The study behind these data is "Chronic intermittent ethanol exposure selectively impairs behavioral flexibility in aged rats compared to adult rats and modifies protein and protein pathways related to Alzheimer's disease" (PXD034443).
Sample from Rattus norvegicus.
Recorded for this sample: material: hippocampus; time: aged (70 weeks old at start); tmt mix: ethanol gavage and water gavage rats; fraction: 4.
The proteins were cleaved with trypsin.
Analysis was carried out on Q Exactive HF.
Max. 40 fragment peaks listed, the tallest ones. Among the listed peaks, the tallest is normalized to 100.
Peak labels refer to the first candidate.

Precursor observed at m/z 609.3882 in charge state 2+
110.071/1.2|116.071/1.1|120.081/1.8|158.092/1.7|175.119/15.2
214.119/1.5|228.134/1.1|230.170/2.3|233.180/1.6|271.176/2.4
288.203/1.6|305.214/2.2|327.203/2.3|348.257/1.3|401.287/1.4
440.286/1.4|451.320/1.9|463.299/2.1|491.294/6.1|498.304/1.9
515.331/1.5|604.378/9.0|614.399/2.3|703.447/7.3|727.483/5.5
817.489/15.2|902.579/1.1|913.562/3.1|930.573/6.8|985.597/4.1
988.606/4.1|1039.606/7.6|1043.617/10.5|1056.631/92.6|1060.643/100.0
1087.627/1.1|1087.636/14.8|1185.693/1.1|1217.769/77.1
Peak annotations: 175.119 = y1+ | 288.203 = y2+ | 401.287 = y3+ | 515.331 = y4+ | 614.399 = y5+ | 727.483 = y6+ | 491.294 = b1+ | 604.378 = b2+ | 703.447 = b3+ | 817.489 = b4+ | 930.573 = b5+ | 158.092 = y1-NH3+ | 271.176 = y2-NH3+ | 498.304 = y4-NH3+ | 463.299 = a1+ | 902.579 = a5+ | 1217.769 = precursor+ | 305.214 = cleaved tag
Leading candidate: [TMTpro]-WIVNLIR (confidence 0.99)
Formula: C52[13C]7H97N13[15N]2O12; Precursor mass error: +0.1 ppm; Cleavages seen: 6 of 6; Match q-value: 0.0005; Residues the ladder does not order: none